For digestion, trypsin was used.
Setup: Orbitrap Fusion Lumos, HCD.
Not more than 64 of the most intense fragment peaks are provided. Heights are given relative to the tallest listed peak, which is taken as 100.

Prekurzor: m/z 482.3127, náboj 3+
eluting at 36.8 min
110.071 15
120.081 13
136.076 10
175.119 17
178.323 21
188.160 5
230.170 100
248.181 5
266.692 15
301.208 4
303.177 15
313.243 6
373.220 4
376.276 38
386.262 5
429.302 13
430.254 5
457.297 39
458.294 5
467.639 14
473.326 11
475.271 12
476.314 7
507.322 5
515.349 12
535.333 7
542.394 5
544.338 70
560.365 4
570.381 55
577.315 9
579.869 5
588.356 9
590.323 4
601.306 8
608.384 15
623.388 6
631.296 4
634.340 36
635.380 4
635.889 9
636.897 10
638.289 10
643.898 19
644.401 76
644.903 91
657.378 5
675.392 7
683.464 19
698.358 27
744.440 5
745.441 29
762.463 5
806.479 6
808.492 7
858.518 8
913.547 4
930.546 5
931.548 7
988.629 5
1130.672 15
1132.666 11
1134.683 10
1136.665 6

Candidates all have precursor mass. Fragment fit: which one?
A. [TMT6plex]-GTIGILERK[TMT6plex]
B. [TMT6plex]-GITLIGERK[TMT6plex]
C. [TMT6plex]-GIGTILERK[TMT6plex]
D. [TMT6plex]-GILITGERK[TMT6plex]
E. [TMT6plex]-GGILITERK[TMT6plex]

Option E, [TMT6plex]-GGILITERK[TMT6plex]. A count of matched b and y ions gives 5 for A, 5 for B, 7 for C, 5 for D and 10 for E.

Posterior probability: 0.99
What each peak is:
  230.170 cleaved tag
  266.692 y2++
  373.220 y4-NH3++
  376.276 y1+
  429.302 a3+
  457.297 b3+
  476.314 precursor-H2O+++
  515.349 y2-NH3+
  535.333 b8++
  570.381 b4+
  579.869 y8++
  644.401 y3-NH3+
  683.464 b5+
  745.441 y4-NH3+
  762.463 y4+
  858.518 y5-NH3+
  913.547 b7+
  988.629 y6+